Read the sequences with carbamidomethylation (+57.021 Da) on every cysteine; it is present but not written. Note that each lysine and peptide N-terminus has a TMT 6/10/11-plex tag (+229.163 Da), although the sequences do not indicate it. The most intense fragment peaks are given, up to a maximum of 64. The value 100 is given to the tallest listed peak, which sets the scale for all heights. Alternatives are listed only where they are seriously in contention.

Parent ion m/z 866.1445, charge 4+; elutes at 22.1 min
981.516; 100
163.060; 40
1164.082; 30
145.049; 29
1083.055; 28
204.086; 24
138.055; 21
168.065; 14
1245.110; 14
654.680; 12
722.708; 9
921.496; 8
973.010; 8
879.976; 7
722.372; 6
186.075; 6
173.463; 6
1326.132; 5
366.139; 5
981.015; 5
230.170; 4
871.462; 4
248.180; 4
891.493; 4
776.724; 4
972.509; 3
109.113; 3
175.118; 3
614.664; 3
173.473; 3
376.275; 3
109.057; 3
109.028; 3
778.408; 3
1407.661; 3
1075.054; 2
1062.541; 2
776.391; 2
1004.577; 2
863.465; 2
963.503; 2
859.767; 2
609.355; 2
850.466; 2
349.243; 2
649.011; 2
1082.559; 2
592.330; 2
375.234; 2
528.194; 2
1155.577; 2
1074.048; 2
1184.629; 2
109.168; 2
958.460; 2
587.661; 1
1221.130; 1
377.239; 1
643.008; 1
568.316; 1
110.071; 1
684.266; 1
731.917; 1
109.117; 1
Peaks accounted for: 175.118 -> y1 +R, 375.234 -> y3 +TV, 377.239 -> b1 +F, 592.330 -> b3 +NT, 778.408 -> b4 +W, 891.493 -> b5 +L, 1004.577 -> b6 +L, 349.243 -> a1, 138.055 -> oxonium HexNAc fragment, 168.065 -> oxonium HexNAc-2H2O, 186.075 -> oxonium HexNAc-H2O, 204.086 -> oxonium HexNAc, 366.139 -> oxonium HexHexNAc, 528.194 -> oxonium Hex2HexNAc, 654.680 -> Y1(3+), 722.372 -> Y2(3+), 776.391 -> Y3(3+), 879.976 -> Y0(2+), 981.516 -> Y1(2+), 1083.055 -> Y2(2+), 1164.082 -> Y3(2+), 1245.110 -> Y4(2+), 1326.132 -> Y5(2+), 110.071 -> immonium H, 230.170 -> whole tag, 722.708 -> Y2(3+) 13C, 776.724 -> Y3(3+) 13C
Sequences that fit:
* FNTWLLHNETVR with an N-glycan of about 1703 Da, composition not settled, 0.90

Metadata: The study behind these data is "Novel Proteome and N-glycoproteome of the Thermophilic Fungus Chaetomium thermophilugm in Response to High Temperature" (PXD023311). Species sampled: Thermochaetoides thermophila. Sample details: strain: CGMCC 3.17990; material: mycelium; medium: CCM medium; time: 3 days growth; temperature: 30, 50 and 55 °C mixed in one TMT set; fraction: 17. Digestion was done with trypsin. Recorded with HCD fragmentation (instrument: Q Exactive Plus).